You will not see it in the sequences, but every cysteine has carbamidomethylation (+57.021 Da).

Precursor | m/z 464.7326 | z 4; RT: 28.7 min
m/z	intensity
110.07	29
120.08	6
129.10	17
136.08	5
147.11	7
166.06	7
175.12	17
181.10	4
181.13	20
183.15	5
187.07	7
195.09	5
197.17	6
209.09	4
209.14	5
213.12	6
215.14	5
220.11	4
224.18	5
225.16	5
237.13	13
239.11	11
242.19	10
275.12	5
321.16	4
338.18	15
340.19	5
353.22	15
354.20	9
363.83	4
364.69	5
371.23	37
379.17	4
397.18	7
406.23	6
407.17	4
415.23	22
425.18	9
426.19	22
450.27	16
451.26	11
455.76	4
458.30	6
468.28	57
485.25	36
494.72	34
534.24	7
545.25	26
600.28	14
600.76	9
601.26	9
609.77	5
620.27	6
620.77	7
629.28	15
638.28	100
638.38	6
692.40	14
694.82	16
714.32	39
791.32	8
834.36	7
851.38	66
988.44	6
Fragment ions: 175.12: y_1 +R, 338.18: y_2 +Y, 485.25: y_3 +F, 600.28: y_4 +D, 714.32: y_5 +N, 851.38: y_6 +H, 426.19: y_6^2, 988.44: y_7 +H, 494.72: y_7^2, 545.25: y_8^2 +T, 363.83: y_8^3, 609.77: y_9^2 +E, 638.28: y_10^2 +G, 694.82: y_11^2 +L, 242.19: b_2 +KL, 371.23: b_3 +E, 468.28: b_4 +P, 638.38: b_6 +LG, 321.16: y_2-NH3, 834.36: y_6-NH3, 600.76: y_9-H2O^2, 629.28: y_10-H2O^2, 224.18: b_2-H2O, 225.16: b_2-NH3, 353.22: b_3-H2O, 354.20: b_3-NH3, 450.27: b_4-H2O, 451.26: b_4-NH3, 187.07: int(GE), 239.11: int(TH), 275.12: int(HH), 340.19: int(LEP), 425.18: int(GETH), 110.07: Imm-H, 120.08: Imm-F, 136.08: Imm-Y, 601.26: y_9-H2O^2 iso1
Possible identities:
1. KLEPLGETHHNDFYR (99%)
Mods: none
Elemental formula: C83H122N24O25
Calculated monoisotopic mass: 1854.9013 Da
Intensity explained: 77%
From protein: ADP-ribosylation factor-like protein 13B (ARL13B, Q3SXY8)
Position in protein: 393-407
Taxon: Homo sapiens
Order not fixed by the main ion series: K1-L2

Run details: Organism: Homo sapiens. Fragmented using HCD.